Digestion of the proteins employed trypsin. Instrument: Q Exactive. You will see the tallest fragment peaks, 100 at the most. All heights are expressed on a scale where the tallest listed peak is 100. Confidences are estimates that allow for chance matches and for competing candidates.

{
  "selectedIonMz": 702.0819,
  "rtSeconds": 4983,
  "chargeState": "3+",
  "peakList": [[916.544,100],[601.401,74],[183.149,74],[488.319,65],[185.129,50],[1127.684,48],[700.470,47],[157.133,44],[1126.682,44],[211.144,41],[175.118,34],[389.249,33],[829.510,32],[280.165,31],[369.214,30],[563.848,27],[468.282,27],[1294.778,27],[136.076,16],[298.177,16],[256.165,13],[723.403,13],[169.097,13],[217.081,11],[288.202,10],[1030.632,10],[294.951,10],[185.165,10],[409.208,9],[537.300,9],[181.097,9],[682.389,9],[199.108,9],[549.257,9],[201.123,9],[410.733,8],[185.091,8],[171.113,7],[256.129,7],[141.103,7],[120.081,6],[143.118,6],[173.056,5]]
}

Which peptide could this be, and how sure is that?
#1 ALAPTVAVSPAPISEVLVTLR - 0.99

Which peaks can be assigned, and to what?
mz,ion
175.118,y1
288.202,y2
389.249,y3
488.319,y4
601.401,y5
700.470,y6
829.510,y7
916.544,y8
1126.682,y10
563.848,y10^2
1294.778,y12
185.129,b2
256.165,b3
157.133,a2
141.103,internal AP-CO
143.118,internal VA-CO
169.097,internal AP
171.113,internal VA
181.097,internal PT-H2O
183.149,internal PI-CO
185.091,internal SP
199.108,internal PT
201.123,internal TV
211.144,internal PI
217.081,internal SE
256.129,internal SPA
280.165,internal PTV-H2O
298.177,internal PTV
369.214,internal APTV
468.282,internal PTVAV
1127.684,y10+i

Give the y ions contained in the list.
y1, y2, y3, y4, y5, y6, y7, y8, y10 and y12.

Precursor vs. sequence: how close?
Error in ppm: -3.1 (calculated m/z 702.0841).

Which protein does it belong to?
Helicase-associated domain-containing protein (J8J21_04850, A0ABD4PVL3), residues 599 to 619; the same sequence is also encoded elsewhere (other genes: 6).

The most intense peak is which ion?
The ion y8 accounts for m/z 916.544: the last 8 residues (SEVLVTLR), charge 1+.